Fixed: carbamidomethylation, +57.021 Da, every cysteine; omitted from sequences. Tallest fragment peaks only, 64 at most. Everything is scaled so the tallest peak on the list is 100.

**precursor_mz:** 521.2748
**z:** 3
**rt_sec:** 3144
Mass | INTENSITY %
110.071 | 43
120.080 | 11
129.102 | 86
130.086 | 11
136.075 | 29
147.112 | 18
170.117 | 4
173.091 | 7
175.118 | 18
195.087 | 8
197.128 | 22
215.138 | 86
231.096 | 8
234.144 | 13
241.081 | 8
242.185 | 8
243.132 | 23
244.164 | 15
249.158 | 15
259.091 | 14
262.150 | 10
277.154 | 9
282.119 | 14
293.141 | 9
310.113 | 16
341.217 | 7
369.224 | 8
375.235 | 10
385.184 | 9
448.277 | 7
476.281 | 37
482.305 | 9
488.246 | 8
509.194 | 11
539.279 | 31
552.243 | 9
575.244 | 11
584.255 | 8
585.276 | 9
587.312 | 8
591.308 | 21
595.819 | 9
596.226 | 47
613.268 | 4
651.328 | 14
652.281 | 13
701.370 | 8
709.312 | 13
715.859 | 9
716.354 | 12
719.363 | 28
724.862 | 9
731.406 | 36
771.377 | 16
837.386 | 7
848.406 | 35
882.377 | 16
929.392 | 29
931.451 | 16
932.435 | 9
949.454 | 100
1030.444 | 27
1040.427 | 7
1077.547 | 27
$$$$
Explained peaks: 175.12 -> y1, 262.15 -> y2, 375.24 -> y3, 476.28 -> y4, 591.31 -> y5, 719.36 -> y6, 848.41 -> y7, 949.45 -> y8, 1077.55 -> y9, 539.28 -> y9^2+, 595.82 -> y10^2+, 724.86 -> y12^2+, 243.13 -> b2, 931.45 -> y8-H2O, 932.44 -> y8-NH3, 587.31 -> y10-NH3^2+, 715.86 -> y12-H2O^2+, 716.35 -> y12-NH3^2+, 215.14 -> a2, 231.10 -> TE internal, 241.08 -> EE-H2O internal, 242.19 -> IK internal, 259.09 -> EE internal
Candidate: LEEIKTEQDTLSR (secure)
Calculated monoisotopic mass: 1560.7995 Da
Share of listed intensity explained: 45%
Measured neutral mass: 1560.803 Da

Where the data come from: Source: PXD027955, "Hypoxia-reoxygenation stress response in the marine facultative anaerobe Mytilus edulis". The analysed material came from Mytilus edulis. The sample: material: digestive gland mitochondria; extract: phosphoprotein enrichment; treatment: normoxic control. The digesting enzyme was trypsin. MS/MS acquired on Q Exactive.